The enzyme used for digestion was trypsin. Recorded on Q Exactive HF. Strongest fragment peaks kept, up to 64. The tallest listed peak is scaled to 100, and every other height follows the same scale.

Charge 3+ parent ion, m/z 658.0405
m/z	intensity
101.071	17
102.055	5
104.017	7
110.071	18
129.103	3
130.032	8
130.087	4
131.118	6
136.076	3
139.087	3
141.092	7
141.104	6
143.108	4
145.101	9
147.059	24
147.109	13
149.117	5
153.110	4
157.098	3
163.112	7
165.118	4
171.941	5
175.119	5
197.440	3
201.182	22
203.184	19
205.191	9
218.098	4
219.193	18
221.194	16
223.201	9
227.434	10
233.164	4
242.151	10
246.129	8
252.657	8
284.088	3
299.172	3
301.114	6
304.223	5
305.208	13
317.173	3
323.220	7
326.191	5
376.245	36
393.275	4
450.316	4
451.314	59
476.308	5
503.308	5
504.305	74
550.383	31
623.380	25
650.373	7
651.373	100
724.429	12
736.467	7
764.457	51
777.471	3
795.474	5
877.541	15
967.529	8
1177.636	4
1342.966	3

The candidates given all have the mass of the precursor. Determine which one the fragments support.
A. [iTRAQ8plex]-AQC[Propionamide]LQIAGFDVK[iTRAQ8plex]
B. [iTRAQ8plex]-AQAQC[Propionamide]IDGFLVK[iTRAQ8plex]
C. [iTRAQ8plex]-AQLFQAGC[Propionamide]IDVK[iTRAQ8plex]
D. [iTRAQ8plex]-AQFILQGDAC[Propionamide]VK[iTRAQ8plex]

Candidate D.

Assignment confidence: 90%
Marked peaks:
imm. Q: 101.071
internal-LQG: 299.172
internal-QGD: 301.114
b1: 376.245
y1: 451.314
a2: 476.308
b2: 504.305
y2: 550.383
a3: 623.380
b3: 651.373
y3: 724.429
a4: 736.467
b4: 764.457
b5: 877.541
b8: 1177.636